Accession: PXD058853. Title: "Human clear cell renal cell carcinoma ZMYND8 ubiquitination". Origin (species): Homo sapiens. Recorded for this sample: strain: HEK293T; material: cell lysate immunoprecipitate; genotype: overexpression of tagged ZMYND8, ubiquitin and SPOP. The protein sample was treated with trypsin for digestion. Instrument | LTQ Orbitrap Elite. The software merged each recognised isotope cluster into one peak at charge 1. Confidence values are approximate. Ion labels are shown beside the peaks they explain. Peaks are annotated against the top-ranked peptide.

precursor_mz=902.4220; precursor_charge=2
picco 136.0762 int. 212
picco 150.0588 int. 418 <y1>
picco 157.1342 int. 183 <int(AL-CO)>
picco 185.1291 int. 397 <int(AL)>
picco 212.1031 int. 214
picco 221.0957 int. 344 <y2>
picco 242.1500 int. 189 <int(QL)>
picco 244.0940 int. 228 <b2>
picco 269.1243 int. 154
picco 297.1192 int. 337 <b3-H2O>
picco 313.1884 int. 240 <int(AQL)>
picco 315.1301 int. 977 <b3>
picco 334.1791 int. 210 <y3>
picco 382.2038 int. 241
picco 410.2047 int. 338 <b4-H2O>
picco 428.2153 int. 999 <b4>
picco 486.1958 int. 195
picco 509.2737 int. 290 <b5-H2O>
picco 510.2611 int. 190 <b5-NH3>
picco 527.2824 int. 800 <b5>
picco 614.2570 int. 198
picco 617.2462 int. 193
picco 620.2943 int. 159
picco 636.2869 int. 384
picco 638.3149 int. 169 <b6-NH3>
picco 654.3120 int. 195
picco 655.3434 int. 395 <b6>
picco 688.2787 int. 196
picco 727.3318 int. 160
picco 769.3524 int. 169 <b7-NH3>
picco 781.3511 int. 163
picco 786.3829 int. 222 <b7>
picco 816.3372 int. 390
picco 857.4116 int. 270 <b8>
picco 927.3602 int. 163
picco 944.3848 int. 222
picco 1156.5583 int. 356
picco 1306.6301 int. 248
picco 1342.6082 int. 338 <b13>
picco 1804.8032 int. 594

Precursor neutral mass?
1802.829 Da [(m/z − 1.00728) × 2].

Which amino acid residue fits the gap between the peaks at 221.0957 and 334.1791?
Gap: 113.0834 | Match: leucine or isoleucine (L/I) | Residue mass: 113.0841

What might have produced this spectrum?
{"ENALVQMADGNQAQLAM": "confident, 99%"}

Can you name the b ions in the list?
b2, b3, b4, b5, b6, b7, b8 and b13.